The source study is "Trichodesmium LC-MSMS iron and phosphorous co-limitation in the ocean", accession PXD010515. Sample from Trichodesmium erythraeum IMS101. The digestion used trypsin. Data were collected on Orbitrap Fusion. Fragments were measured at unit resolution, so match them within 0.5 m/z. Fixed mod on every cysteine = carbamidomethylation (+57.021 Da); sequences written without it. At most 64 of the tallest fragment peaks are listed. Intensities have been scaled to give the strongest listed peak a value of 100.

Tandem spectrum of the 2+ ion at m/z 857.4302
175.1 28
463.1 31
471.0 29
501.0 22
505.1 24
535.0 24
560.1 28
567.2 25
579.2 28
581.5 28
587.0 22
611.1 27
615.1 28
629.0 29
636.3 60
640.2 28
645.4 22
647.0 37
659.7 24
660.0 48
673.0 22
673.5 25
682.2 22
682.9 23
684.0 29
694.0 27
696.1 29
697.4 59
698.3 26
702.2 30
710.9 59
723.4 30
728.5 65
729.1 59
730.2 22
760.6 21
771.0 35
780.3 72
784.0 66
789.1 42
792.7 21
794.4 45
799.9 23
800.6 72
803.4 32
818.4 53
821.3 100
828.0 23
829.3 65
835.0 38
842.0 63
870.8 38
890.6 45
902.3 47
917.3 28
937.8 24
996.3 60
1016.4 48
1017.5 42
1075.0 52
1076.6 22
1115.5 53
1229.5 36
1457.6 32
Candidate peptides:
1. QQIDNVNGNLINTDR (prob. 99%)
Molecular formula: C69H116N24O27
Monoisotopic mass: 1712.8442 Da
Error: +1.0 ppm
Bond coverage: 8 of 14
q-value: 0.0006
Neutral mass: 1712.846 Da
Order not shown by the fragments: G8-I11, N12-D14
Fragment matches: 175.1 -> y(1), 505.1 -> y(4), 902.3 -> y(8), 1016.4 -> y(9), 1115.5 -> y(10), 1229.5 -> y(11), 615.1 -> y(11)(2+), 673.0 -> y(12)(2+), 1457.6 -> y(13), 794.4 -> b(7)-H2O